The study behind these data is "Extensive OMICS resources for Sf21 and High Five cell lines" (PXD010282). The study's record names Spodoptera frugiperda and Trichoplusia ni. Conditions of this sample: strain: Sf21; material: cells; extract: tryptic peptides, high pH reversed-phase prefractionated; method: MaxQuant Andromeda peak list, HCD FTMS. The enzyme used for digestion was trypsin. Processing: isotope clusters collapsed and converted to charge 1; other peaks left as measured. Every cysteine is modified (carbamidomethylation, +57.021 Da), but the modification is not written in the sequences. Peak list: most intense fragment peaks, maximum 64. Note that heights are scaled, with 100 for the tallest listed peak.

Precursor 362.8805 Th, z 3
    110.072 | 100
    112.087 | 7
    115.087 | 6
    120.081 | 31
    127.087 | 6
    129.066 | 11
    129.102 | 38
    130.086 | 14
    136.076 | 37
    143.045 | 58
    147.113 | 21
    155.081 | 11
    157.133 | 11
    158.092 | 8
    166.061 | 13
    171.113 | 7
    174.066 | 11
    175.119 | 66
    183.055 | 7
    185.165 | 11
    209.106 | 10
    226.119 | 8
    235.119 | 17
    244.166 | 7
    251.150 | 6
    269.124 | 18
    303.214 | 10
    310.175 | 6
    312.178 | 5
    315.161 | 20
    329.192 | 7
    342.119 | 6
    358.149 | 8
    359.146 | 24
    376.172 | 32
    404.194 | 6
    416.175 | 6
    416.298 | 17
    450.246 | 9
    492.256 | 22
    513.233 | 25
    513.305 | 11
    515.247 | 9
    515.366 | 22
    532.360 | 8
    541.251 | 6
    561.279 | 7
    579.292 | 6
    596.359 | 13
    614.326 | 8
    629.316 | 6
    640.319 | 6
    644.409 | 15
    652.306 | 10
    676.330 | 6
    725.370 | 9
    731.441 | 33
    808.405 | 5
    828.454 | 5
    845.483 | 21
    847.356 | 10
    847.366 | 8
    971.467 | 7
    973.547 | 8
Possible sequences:
#1 LGANSEVLKR, 99%
PTMs: none
Molecular formula: C46H83N15O15
Calculated mass: 1085.6193 Da
Precursor error: +0.3 ppm
Bond coverage: 9 of 9
Precursor neutral mass: 1085.620 Da
Residues whose order the peaks leave open: none
Fragment assignments:
175.119	y1
303.214	y2
416.298	y3
515.366	y4
644.409	y5
731.441	y6
845.483	y7
973.547	y9
171.113	b2
158.092	y1-NH3
828.454	y7-NH3
450.246	y8-NH3 2+
112.087	R-NH3 immonium